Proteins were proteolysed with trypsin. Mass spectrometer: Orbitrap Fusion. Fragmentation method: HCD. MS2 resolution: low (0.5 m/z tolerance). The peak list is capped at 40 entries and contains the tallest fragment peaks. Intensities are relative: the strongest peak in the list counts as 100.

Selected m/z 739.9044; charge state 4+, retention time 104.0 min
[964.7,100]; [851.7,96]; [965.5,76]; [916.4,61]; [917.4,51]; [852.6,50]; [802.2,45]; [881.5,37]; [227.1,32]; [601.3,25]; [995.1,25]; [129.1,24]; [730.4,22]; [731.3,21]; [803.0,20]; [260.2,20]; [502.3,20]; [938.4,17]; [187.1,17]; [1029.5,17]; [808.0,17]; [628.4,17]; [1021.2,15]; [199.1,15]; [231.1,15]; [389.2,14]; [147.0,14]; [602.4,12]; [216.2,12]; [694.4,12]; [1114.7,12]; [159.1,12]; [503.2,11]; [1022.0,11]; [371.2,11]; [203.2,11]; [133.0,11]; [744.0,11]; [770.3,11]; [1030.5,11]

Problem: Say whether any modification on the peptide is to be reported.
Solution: The answer is yes: oxidation on M5.

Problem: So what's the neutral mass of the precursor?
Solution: 2955.588 Da, calculated as (m/z − 1.00728) × 4.

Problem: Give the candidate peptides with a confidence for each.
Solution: SKPEM[+15.9949]LIELFRIEVPEIGEEVIEIK - 99%

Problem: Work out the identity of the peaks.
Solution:
964.7: b16++
851.7: b14++
916.4: y8
802.2: b13++
601.3: y5
129.1: y1-H2O
730.4: y6
260.2: y2
502.3: y4
1029.5: y9
1021.2: b17++
199.1: b2-NH3
389.2: y3
147.0: y1
602.4: y5 isotope
216.2: b2
371.2: y3-H2O
1030.5: y9 isotope